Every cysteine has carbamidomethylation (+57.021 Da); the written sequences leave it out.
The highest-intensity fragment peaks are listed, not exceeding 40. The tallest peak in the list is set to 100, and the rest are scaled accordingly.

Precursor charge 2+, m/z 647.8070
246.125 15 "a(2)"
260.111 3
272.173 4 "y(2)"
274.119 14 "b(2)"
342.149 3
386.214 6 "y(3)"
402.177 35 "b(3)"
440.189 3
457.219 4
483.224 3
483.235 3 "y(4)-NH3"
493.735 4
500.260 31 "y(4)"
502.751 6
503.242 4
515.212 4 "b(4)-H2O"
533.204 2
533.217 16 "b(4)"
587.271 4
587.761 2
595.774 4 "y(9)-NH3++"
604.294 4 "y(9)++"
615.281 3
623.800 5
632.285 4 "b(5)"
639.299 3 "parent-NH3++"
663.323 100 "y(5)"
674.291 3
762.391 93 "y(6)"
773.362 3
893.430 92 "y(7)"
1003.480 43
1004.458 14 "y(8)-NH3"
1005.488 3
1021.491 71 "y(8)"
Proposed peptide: SWQMVYNNPR (confident, 99%)
Error: +5.4 ppm
Bonds covered: 8 of 9
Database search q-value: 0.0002
Observed mass: 1293.599 Da
Order not fixed by the main ion series: P9-R10

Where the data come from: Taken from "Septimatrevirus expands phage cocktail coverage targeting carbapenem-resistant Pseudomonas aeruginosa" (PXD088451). Septimatrevirus and Pbunavirus phages were isolated and characterized for host range against carbapenem-resistant Pseudomonas aeruginosa, cytotoxicity and cocktail stability. Proteomics was used to characterize a purified phage preparation (virion proteins); a single run is deposited. The protease used was trypsin. What were the spectra measured on? timsTOF HT.